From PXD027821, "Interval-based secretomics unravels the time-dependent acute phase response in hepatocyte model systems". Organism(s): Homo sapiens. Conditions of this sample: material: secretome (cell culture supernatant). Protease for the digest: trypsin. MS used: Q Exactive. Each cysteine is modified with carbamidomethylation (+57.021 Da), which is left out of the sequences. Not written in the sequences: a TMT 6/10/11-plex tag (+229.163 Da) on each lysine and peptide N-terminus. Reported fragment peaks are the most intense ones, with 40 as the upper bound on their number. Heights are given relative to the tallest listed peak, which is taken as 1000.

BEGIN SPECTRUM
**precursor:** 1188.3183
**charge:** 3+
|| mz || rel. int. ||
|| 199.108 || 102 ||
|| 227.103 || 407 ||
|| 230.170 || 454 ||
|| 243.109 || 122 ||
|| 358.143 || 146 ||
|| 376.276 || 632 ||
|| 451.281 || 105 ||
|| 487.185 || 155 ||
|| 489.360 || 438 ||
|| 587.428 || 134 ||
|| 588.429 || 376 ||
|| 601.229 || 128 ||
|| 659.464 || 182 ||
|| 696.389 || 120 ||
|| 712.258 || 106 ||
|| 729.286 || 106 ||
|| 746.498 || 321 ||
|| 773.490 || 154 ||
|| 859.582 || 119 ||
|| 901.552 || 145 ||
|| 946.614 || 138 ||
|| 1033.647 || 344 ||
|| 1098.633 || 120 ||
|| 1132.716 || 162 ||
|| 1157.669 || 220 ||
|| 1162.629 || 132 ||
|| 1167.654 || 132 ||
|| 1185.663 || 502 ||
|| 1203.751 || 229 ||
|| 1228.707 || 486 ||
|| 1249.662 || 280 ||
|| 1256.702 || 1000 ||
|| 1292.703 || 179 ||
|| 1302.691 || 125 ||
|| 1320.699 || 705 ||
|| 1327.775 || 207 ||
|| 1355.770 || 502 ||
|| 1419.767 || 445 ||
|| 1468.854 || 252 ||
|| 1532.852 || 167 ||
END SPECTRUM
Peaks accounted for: 376.276: y1 +K; 489.360: y2 +I; 588.429: y3 +V; 659.464: y4 +A; 746.498: y5 +S; 859.582: y6 +L; 946.614: y7 +S; 1033.647: y8 +S; 1132.716: y9 +V; 1203.751: y10 +A; 587.428: b1 +K; 773.490: b3 +GE; 901.552: b4 +Q; 451.281: b4++; 1162.629: b6 +M[+15.9949]N; 1249.662: b7 +S; 1320.699: b8 +A; 1419.767: b9 +V; 1532.852: b10 +L; 1098.633: b6-CH4SO; 1185.663: b7-CH4SO; 1256.702: b8-CH4SO; 1302.691: b8-H2O; 1355.770: b9-CH4SO; 1468.854: b10-CH4SO; 1292.703: a8; 199.108: int. PE-CO; 227.103: int. PE; 243.109: int. NQ; 358.143: int. PEM; 487.185: int. PEME; 601.229: int. PEMEN; 729.286: int. PEMENQ; 230.170: cleaved tag
Peptide call: KGEQM[+15.9949]NSAVLPEMENQVAVSSLSAVIK, probability 99%
Monoisotopic mass: 3561.9355 Da
Explained intensity: 88%
Bond coverage: 18 of 26
Protein: DNA mismatch repair protein Msh2 (MSH2, P43246)
Residues: 249-275
Residues the ladder does not order: G2-E3, M5-N6, P11-V17